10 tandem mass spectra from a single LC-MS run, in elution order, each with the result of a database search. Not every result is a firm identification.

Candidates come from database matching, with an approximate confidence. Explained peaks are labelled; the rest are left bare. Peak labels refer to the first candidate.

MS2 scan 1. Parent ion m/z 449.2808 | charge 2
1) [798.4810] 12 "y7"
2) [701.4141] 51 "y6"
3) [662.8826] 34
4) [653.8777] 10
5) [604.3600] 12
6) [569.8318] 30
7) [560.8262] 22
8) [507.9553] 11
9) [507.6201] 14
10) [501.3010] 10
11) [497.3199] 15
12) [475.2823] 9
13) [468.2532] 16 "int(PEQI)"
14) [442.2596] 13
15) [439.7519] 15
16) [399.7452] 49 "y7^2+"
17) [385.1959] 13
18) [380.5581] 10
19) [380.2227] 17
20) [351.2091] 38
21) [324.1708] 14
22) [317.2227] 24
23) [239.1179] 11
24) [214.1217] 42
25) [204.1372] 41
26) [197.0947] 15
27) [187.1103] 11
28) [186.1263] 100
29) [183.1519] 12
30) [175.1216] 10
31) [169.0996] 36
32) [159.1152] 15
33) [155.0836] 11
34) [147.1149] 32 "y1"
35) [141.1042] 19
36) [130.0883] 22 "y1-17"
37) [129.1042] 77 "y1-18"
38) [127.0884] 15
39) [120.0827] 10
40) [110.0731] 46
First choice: VPEQILAK, probability 0.90
Matched intensity: 27%; From protein: Nuclease SbcCD subunit C (CKN69_09355, A0A7Z8CXX8)

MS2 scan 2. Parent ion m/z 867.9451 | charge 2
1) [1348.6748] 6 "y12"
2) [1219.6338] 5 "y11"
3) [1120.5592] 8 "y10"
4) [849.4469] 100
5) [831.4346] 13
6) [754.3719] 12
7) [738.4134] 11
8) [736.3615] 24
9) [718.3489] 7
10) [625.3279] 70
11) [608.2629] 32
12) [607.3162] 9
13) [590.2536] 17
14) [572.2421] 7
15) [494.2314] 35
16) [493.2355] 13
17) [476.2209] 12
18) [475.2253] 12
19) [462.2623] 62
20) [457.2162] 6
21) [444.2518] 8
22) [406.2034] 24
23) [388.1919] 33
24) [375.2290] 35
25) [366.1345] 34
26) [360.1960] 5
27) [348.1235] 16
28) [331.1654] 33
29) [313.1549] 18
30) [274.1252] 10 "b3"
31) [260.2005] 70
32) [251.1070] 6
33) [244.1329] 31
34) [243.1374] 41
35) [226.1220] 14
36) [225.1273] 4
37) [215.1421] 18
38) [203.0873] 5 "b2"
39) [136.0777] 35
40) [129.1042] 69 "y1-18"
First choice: AMAIEVSDEQGESLKK, probability 0.90
Matched intensity: 11%; From protein: Protein GrpE (grpE, A0A5F0MBG9)

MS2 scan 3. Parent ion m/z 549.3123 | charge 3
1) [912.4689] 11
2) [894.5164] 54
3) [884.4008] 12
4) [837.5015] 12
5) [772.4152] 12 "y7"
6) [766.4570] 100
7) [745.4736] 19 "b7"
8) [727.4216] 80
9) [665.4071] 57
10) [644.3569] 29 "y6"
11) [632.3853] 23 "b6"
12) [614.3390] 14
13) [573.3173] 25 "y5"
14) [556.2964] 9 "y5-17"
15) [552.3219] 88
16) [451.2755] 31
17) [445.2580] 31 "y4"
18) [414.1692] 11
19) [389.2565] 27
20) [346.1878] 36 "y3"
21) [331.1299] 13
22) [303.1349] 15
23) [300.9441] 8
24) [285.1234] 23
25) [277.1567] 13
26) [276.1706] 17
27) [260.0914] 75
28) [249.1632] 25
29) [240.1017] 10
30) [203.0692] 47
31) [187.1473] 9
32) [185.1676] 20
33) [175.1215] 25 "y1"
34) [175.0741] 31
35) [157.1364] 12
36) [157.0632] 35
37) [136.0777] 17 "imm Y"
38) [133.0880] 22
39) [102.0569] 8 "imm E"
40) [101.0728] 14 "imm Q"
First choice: KALYVGIEQAQVGNR, probability 0.99
Matched intensity: 22%; From protein: Methionine aminopeptidase (map, A0AAW8R774)
Another precursor seems to contribute: SDGATLYITR [z=2] - 203.0692 (b2), 260.0914 (b3), 276.1706 (y2), 331.1299 (b4), 389.2565 (y3), 552.3219 (y4), 665.4071 (y5), 766.4570 (y6), 894.5164 (y8)

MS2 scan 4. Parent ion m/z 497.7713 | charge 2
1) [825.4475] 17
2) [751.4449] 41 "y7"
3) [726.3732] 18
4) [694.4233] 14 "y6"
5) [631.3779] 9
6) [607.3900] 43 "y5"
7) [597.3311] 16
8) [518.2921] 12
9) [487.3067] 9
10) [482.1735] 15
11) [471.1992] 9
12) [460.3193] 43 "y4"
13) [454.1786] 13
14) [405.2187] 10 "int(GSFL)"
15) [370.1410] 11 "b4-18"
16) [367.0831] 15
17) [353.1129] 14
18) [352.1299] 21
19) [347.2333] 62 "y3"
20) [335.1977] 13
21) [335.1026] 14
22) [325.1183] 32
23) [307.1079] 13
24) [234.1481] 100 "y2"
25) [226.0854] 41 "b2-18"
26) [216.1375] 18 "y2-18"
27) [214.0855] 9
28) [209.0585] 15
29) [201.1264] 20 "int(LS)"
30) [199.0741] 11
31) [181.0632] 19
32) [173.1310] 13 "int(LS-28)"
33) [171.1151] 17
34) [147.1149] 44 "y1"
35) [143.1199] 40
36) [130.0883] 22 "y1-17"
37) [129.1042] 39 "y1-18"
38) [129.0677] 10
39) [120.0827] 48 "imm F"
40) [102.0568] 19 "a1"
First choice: ENGSFLLSK, probability 0.99
Matched intensity: 62%

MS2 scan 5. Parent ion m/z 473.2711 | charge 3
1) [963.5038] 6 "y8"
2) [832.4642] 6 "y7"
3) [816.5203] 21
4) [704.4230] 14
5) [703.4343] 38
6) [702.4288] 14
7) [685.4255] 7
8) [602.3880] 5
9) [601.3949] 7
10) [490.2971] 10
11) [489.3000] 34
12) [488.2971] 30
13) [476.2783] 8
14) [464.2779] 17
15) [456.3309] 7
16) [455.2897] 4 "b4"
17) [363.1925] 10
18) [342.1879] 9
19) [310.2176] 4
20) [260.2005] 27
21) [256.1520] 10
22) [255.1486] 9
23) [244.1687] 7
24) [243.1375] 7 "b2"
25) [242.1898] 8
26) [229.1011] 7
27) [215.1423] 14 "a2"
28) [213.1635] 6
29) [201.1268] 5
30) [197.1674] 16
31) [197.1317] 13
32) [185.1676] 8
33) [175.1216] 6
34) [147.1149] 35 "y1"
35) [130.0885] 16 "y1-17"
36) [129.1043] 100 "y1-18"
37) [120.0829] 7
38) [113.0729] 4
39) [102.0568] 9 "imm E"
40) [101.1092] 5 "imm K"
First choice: LEVIMAEESLRK, probability 0.80; else IVKNTNNM(ox)NILK, probability 0.10
The evidence is split between these peptides.

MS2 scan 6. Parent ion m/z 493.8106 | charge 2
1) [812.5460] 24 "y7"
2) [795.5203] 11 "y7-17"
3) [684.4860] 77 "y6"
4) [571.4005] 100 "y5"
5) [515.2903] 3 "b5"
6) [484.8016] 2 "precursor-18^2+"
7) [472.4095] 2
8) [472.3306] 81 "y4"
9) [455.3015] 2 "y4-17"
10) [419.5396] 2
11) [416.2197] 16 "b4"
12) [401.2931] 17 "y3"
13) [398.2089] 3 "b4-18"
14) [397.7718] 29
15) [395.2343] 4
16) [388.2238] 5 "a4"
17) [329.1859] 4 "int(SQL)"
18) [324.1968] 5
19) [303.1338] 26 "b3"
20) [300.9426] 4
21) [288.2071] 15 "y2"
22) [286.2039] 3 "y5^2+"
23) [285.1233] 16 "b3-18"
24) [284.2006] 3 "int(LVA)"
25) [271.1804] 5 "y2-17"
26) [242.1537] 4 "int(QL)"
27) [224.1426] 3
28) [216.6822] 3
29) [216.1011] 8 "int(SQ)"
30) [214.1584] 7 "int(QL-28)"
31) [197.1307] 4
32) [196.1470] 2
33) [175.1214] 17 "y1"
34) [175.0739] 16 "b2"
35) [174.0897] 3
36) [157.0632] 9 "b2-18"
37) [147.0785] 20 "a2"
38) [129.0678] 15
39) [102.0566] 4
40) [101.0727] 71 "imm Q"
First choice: SSQLVAIIR, probability 0.99
Matched intensity: 87%; From protein: DUF1797 domain-containing protein (CKN69_07990, A0A2R7ZZF7)

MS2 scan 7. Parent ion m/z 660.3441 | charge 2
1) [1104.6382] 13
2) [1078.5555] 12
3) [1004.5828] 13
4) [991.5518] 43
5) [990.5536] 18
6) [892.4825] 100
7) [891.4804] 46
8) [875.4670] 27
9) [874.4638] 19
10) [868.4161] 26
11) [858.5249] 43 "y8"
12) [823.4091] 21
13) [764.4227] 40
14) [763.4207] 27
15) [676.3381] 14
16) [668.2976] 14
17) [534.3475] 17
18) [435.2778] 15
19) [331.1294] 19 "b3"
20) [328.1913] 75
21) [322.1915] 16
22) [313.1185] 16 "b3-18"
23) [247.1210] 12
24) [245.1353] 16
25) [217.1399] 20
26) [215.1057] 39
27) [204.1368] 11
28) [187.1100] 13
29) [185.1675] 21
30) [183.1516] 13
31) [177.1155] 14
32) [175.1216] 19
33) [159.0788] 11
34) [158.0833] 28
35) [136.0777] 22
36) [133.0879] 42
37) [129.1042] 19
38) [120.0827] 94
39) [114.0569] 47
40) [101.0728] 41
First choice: DSQMPVLMLSAK, probability 0.60

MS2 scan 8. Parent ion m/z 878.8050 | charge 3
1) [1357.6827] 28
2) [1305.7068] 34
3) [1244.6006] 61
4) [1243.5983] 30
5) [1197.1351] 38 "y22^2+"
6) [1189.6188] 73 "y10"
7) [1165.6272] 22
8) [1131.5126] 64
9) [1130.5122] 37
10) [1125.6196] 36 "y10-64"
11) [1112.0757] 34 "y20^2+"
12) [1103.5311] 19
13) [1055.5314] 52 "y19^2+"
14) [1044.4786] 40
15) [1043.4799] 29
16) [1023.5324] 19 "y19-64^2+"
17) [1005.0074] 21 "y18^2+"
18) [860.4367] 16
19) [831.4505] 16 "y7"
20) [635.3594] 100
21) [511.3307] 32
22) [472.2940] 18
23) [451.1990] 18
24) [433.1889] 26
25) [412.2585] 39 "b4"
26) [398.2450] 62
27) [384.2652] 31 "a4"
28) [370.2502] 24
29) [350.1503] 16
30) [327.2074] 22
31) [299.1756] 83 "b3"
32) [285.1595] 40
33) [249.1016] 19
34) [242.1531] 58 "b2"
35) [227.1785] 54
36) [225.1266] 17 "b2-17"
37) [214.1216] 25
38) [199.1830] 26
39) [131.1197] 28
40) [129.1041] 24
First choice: IQGLITGADDYVAKPFNPLEVM(ox)AR, probability 0.90
Matched intensity: 36%

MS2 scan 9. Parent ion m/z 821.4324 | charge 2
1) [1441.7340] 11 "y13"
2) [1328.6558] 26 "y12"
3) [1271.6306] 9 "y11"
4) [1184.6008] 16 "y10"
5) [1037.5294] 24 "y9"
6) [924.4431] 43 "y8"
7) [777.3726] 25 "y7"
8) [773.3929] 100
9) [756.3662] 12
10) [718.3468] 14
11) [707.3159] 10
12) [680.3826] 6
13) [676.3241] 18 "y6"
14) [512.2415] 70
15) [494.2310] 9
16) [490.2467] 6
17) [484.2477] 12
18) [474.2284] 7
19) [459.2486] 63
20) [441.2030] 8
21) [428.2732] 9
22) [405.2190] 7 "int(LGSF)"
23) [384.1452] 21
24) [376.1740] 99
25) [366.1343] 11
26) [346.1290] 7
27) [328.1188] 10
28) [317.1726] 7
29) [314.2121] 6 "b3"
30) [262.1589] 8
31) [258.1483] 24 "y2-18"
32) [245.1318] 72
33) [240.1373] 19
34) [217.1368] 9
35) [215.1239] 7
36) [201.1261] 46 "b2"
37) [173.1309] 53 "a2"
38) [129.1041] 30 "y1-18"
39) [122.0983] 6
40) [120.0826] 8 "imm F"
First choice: SILGSFLFTGEDVEK, probability 0.99
Matched intensity: 36%

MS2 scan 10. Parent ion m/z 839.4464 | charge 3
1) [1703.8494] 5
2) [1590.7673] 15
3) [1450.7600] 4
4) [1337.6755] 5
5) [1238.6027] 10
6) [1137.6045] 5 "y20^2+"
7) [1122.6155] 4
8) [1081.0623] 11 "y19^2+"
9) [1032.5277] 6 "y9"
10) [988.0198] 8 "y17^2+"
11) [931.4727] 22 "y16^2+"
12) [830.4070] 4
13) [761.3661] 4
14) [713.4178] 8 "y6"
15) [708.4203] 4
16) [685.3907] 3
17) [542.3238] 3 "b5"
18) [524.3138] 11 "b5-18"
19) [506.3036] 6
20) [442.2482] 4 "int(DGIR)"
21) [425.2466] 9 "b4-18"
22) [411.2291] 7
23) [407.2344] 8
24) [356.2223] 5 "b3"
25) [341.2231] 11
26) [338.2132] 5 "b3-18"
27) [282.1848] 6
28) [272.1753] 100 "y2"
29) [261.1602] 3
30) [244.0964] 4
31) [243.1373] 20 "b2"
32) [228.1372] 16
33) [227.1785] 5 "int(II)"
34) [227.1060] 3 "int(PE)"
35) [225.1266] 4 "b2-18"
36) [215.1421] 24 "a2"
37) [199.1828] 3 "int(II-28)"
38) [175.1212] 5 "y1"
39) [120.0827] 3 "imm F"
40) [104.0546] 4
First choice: EIISVIPEEFIVDGFDGIRDPR, probability 0.90
Matched intensity: 69%; From protein: Cell division protein FtsA (ftsA, A0AAW8RCV2)

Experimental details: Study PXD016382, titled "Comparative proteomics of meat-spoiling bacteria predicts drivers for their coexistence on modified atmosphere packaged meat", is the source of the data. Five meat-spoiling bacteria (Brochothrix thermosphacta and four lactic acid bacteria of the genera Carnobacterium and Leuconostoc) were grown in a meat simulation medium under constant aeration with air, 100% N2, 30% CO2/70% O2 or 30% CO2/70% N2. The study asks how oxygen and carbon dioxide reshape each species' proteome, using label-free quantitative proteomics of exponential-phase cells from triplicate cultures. Recorded for this sample: material: bacterial cells; medium: meat simulation medium; time: exponential growth phase. The digest was prepared with trypsin. Fragmentation by HCD; spectra measured on Q Exactive HF-X.